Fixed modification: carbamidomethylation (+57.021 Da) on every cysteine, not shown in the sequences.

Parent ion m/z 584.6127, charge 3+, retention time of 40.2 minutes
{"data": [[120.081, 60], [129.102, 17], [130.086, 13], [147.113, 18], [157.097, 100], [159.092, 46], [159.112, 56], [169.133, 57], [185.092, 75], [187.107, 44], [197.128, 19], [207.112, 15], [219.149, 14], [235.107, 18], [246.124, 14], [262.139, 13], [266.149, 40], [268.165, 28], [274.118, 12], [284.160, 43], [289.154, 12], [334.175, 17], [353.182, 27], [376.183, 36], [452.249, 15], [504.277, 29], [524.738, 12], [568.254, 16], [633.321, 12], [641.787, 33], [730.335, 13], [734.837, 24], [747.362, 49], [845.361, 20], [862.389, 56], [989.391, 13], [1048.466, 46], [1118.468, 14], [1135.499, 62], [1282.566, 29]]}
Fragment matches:
m/z 157.097: a(2)
m/z 185.092: b(2)
m/z 1135.499: y(9)
m/z 120.081: Imm-F
m/z 169.133: PV-28 internal
m/z 159.112: VS-28 internal
m/z 862.389: y(7)
m/z 747.362: y(6)
m/z 159.092: Imm-W
m/z 1048.466: y(8)
m/z 187.107: VS internal
m/z 284.160: b(3)
m/z 266.149: b(3)-18
m/z 376.183: y(3)
m/z 641.787: y(10)^2
m/z 504.277: y(4)
m/z 1282.566: y(10)
m/z 353.182: b(4)-18
m/z 734.837: y(12)^2
m/z 845.361: y(7)-17
m/z 197.128: PV internal
m/z 147.113: y(1)
m/z 235.107: FS internal
m/z 129.102: y(1)-18
m/z 334.175: SVF internal
m/z 568.254: y(9)^2
m/z 452.249: b(5)-18
m/z 207.112: FS-28 internal
m/z 246.124: SW-28 internal
m/z 1118.468: y(9)-17
m/z 262.139: y(2)
m/z 730.335: y(6)-17
m/z 130.086: y(1)-17
m/z 633.321: y(5)
m/z 524.738: y(8)^2
m/z 274.118: SW internal
Matches: {"SPVSVFSWDNEKNDK": "99%"}
PTMs: none | Theoretical neutral mass: 1750.8162 Da | Precursor mass error: +0.0 ppm | Matched intensity: 95% | Backbone bonds with an ion: 12 of 14 | Protein: Aurora kinase A- and ninein-interacting protein (AUNIP, Q9H7T9) | Taxon: Homo sapiens | Precursor neutral mass: 1750.816 Da | Order not shown by the fragments: S1-P2, S4-V5

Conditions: Sampled organism(s): Homo sapiens. enzyme=trypsin. Dissociation method: HCD.